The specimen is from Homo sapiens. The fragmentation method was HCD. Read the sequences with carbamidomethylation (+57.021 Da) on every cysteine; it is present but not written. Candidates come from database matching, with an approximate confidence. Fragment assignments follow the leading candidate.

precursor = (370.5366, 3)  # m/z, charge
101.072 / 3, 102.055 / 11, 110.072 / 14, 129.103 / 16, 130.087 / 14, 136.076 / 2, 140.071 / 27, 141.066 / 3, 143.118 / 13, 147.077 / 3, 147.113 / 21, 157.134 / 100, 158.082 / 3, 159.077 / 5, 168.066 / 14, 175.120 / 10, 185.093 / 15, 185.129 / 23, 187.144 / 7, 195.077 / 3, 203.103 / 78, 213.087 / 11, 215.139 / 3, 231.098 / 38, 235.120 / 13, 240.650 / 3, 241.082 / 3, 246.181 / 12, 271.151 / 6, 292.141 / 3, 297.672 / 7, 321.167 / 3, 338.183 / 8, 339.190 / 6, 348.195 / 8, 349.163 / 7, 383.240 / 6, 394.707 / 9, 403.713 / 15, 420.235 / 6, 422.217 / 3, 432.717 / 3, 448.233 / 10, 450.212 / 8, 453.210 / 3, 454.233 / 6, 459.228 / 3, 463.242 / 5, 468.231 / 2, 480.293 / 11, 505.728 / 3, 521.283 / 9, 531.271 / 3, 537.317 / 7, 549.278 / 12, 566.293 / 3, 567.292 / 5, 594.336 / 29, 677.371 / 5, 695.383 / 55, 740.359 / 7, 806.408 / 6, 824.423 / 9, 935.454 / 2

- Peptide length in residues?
  Peptide length = 11 residues.

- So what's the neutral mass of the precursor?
  1108.588 Da, the result of (m/z minus 1.00728) times 3.

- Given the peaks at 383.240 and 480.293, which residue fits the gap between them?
  With a residue mass of 97.053, proline (P) matches the gap of 97.053.

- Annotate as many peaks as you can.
  147.11 [y1] | 246.18 [y2] | 383.24 [y3] | 480.29 [y4] | 240.65 [y4 2+] | 537.32 [y5] | 594.34 [y6] | 297.67 [y6 2+] | 695.38 [y7] | 348.20 [y7 2+] | 824.42 [y8] | 463.24 [y9 2+] | 185.13 [b2] | 432.72 [b9 2+] | 129.10 [y1-H2O] | 130.09 [y1-NH3] | 677.37 [y7-H2O] | 339.19 [y7-H2O 2+] | 806.41 [y8-H2O] | 403.71 [y8-H2O 2+] | 454.23 [y9-H2O 2+] | 157.13 [a2] | 141.07 [internal-TG-H2O] | 159.08 [internal-TG] | 187.14 [internal-LT-CO] | 203.10 [internal-TQ[Deamidated]-CO] | 213.09 [internal-TQ[Deamidated]-H2O] | 215.14 [internal-LT] | 231.10 [internal-TQ[Deamidated]] | 235.12 [internal-PH] | 292.14 [internal-GPH] | 349.16 [internal-GGPH] | 110.07 [immonium H]

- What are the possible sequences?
  ALTQ[Deamidated]TGGPHVK
How sure: confident

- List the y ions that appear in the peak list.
  y1, y2, y3, y4, y5, y6, y7, y8 and y9.

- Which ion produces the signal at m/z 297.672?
  The signal at m/z 297.672 corresponds to y6 2+, namely the last 6 residues (GGPHVK), charge 2+.

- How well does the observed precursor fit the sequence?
  The m/z should be 370.5365 in theory, so the error is +0.3 ppm.

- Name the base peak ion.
  The identity of the m/z 157.134 peak is a2: the first 2 residues (AL), charge 1+, minus CO.